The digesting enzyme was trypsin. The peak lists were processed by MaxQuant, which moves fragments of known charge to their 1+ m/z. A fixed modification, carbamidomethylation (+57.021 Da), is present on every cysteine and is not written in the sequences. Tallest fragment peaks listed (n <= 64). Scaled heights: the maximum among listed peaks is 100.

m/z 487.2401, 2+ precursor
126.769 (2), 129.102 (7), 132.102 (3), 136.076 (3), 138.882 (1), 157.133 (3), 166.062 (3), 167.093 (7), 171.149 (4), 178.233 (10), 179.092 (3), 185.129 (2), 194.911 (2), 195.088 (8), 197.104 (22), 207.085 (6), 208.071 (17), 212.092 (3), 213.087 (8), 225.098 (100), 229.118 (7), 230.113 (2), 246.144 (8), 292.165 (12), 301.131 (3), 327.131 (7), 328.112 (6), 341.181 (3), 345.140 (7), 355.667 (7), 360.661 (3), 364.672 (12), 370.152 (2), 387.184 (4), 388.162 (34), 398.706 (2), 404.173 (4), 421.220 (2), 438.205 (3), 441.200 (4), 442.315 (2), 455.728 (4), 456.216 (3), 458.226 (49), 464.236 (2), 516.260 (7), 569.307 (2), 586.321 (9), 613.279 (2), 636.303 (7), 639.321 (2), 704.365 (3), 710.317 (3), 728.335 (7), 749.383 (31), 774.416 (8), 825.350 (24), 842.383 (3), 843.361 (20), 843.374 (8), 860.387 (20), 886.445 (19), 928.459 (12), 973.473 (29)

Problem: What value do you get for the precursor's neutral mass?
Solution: Subtract 1.00728 from the m/z and multiply the result by 2: 972.466 Da.

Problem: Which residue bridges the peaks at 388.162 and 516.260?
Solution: Between the peaks lies a gap of 128.098, matching lysine (K), for which the residue mass is 128.095.

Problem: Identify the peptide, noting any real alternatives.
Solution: SHYKPDNL, probability 0.99

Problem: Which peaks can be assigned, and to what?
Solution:
y1: 132.102
imm Y: 136.076
a2: 197.104
b2-H2O: 207.085
int PD: 213.087
b2: 225.098
y2-NH3: 229.118
y2: 246.144
int YK: 292.165
int HY: 301.131
int PDN: 327.131
int KPD: 341.181
b6-H2O++: 355.667
b6++: 364.672
b3-H2O: 370.152
b3: 388.162
y4-NH3: 441.200
y4: 458.226
b4: 516.260
y5: 586.321
b6: 728.335
y6: 749.383
b7-NH3: 825.350
b7: 842.383
y7: 886.445
precursor: 973.473

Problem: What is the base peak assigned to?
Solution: m/z 225.098 is b2: the first 2 residues (SH), charge 1+.